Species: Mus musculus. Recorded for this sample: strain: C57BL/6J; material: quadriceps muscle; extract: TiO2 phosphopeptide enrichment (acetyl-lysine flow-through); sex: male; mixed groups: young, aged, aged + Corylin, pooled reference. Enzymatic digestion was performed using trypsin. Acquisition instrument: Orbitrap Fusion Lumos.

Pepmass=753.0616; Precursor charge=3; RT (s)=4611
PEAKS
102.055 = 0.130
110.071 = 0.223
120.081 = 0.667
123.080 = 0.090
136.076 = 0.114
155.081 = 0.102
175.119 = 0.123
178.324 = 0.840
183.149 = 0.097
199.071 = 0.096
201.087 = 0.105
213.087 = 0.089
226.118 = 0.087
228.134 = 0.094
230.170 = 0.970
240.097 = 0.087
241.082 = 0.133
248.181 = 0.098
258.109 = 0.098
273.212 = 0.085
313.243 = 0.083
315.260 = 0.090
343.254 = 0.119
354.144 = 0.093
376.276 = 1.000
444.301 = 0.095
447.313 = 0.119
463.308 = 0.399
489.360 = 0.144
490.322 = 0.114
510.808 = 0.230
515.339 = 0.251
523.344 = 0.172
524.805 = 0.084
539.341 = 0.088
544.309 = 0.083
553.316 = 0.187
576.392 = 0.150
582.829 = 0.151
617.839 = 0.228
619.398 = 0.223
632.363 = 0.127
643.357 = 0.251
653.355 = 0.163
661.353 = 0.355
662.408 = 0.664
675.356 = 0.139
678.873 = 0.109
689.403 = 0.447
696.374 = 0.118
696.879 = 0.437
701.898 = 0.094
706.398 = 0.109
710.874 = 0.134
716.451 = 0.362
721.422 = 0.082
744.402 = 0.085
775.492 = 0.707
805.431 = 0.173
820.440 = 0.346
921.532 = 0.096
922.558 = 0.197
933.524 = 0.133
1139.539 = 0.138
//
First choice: [TMT6plex]-IFSENIC[Methylthio]GLSDSPGVSK[TMT6plex] (prob. 0.99)
Modifications: a TMT 6/10/11-plex tag on the N-terminus, methylthio (MMTS) blocking on C7 and a TMT 6/10/11-plex tag on K17
Elemental formula: C92[13C]8H163N21[15N]2O31S2
Theoretical neutral mass: 2256.1536 Da
Precursor mass error: +4.2 ppm
Backbone bonds with an ion: 10 of 16
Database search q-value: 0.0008
Protein match: Myosin-binding protein C, fast-type (Mybpc2, Q5XKE0)
Residues: 1001-1017
Organism: Mus musculus
Order not fixed by the main ion series: S3-E4, C7-G8, L9-S12, G14-V15
Explained peaks:
- 376.276: y1
- 463.308: y2
- 619.398: y4
- 716.451: y5
- 343.254: b1
- 490.322: b2
- 706.398: b4
- 820.440: b5
- 933.524: b6
- 1139.539: b8
- 315.260: a1
- 102.055: E immonium
- 120.081: F immonium
- 230.170: cleaved tag